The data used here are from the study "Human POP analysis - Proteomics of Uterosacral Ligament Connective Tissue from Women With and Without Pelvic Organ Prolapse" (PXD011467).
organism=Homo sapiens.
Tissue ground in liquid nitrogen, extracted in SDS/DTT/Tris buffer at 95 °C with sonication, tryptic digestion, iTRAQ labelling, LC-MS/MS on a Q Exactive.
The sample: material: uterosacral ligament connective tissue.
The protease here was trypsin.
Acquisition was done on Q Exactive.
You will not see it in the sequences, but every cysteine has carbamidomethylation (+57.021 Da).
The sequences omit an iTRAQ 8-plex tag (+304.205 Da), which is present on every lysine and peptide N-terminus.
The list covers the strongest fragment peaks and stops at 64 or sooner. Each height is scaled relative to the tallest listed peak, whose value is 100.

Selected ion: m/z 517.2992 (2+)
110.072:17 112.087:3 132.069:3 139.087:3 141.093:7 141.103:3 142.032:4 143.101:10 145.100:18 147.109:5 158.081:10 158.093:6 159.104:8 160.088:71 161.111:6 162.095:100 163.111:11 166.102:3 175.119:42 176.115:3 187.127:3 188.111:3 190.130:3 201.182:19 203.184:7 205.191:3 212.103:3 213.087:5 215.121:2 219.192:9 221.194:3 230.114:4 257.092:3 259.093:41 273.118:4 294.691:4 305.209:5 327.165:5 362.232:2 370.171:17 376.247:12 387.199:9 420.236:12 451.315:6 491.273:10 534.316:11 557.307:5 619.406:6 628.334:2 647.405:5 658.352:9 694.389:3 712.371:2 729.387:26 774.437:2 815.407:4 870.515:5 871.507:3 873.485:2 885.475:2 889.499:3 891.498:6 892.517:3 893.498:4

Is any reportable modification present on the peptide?
No, there is none to report.

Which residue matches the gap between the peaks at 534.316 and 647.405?
The gap equals 113.089 and corresponds to leucine or isoleucine (L/I), which has a residue mass of 113.084.

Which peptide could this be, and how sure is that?
ATGIPDR, 0.98

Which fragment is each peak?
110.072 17 ?
112.087 3 imm(R-NH3)
132.069 3 ?
139.087 3 ?
141.093 7 ?
141.103 3 ?
142.032 4 ?
143.101 10 ?
145.100 18 ?
147.109 5 ?
158.081 10 ?
158.093 6 y1-NH3
159.104 8 ?
160.088 71 ?
161.111 6 ?
162.095 100 ?
163.111 11 ?
166.102 3 ?
175.119 42 y1
176.115 3 ?
187.127 3 ?
188.111 3 ?
190.130 3 ?
201.182 19 ?
203.184 7 ?
205.191 3 ?
212.103 3 ?
213.087 5 ?
215.121 2 ?
219.192 9 ?
221.194 3 ?
230.114 4 ?
257.092 3 ?
259.093 41 ?
273.118 4 y2-NH3
294.691 4 ?
305.209 5 ?
327.165 5 ?
362.232 2 ?
370.171 17 y3-NH3
376.247 12 b1
387.199 9 y3
420.236 12 ?
451.315 6 ?
491.273 10 ?
534.316 11 b3
557.307 5 y5
619.406 6 a4
628.334 2 ?
647.405 5 b4
658.352 9 y6
694.389 3 ?
712.371 2 ?
729.387 26 ?
774.437 2 ?
815.407 4 ?
870.515 5 ?
871.507 3 ?
873.485 2 ?
885.475 2 ?
889.499 3 ?
891.498 6 ?
892.517 3 ?
893.498 4 ?